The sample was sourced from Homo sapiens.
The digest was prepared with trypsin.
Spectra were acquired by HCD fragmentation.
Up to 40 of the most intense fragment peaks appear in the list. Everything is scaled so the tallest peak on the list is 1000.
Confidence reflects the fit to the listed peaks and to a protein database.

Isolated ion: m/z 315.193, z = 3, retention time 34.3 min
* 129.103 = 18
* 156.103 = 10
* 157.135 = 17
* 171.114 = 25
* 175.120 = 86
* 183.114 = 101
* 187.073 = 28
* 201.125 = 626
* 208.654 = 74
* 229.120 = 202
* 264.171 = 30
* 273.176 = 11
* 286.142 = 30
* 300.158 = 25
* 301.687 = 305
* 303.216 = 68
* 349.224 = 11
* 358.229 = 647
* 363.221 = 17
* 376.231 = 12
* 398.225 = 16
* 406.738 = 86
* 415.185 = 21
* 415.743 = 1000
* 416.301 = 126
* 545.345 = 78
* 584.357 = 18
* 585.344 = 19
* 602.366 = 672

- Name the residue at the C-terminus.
  Arginine (R).

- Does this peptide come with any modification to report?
  No reportable modification.

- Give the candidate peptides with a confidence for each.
  LDLGELKR, 0.99

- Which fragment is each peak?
  - 175.120: y(1) +R
- 303.216: y(2) +K
- 416.301: y(3) +L
- 208.654: y(3) 2+
- 545.345: y(4) +E
- 273.176: y(4) 2+
- 602.366: y(5) +G
- 301.687: y(5) 2+
- 358.229: y(6) 2+ +L
- 415.743: y(7) 2+ +D
- 229.120: b(2) +LD
- 264.171: y(4)-H2O 2+
- 584.357: y(5)-H2O
- 585.344: y(5)-NH3
- 349.224: y(6)-H2O 2+
- 406.738: y(7)-H2O 2+
- 201.125: a(2)
- 171.114: internal LG
- 187.073: internal GE
- 286.142: internal DLG
- 300.158: internal LGE
- 415.185: internal DLGE

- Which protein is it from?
  Leucine-rich repeat-containing protein 4B (LRRC4B, Q9NT99), residues 187 to 194 (not unique: other genes encoding it, 1).

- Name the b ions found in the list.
  b2.

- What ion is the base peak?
  Identity of m/z 415.743: y(7) 2+ - the last 7 residues (DLGELKR), charge 2+.

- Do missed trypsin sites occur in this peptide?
  1 found, after K7.